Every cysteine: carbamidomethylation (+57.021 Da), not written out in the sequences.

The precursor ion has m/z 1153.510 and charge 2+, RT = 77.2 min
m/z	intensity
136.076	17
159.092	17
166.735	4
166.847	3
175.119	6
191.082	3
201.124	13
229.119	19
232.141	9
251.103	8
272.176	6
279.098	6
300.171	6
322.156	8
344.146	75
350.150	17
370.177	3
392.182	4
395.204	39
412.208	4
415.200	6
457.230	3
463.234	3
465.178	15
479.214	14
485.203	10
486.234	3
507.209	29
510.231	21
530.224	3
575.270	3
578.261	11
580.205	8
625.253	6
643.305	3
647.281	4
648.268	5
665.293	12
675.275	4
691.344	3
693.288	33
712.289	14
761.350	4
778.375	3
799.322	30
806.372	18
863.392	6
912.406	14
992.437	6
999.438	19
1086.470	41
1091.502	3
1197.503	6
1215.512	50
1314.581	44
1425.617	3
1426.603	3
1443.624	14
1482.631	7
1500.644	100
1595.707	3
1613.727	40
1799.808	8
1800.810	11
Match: DLDYWLGEVESSLSSDDYGR (near certain, 99%)
Modified residues: none | Calculated mass: 2305.0023 Da | Explained intensity: 92% | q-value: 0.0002 | From protein: Spectrin alpha chain, non-erythrocytic 1-like (LOC116308157, A0A6P8J9G7) | Residues: 1615-1634 | Stretches of unproven order: D1-L2
Assigned peaks:
y1: 175.12
y2: 232.14
y3: 395.20
y4: 510.23
y5: 625.25
y6: 712.29
y7: 799.32
y8: 912.41
y9: 999.44
y10: 1086.47
y11: 1215.51
y12: 1314.58
y13: 1443.62
y14: 1500.64
y15: 1613.73
y16: 1799.81
b2: 229.12
b3: 344.15
b4: 507.21
b5: 693.29
b6: 806.37
b7: 863.39
b8: 992.44
b9: 1091.50
y11-H2O: 1197.50
y13-H2O: 1425.62
y13-NH3: 1426.60
y14-H2O: 1482.63
y15-H2O: 1595.71
b5-H2O: 675.28
a2: 201.12
a4: 479.21
a5: 665.29
a6: 778.38
int(DY-CO): 251.10
int(WL-CO): 272.18
int(DY): 279.10
int(WL): 300.17
int(YW-CO): 322.16
int(YW): 350.15
int(LDY): 392.18
int(YWL): 463.23
int(DYW): 465.18
int(WLGE): 486.23
int(LDYW): 578.26
Y immonium: 136.08
W immonium: 159.09
y16 isotope: 1800.81

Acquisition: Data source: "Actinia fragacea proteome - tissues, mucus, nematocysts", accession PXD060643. Source organism: Actinia fragacea. Digestion enzyme: trypsin. Mass spectrometer Q Exactive HF, fragmentation HCD.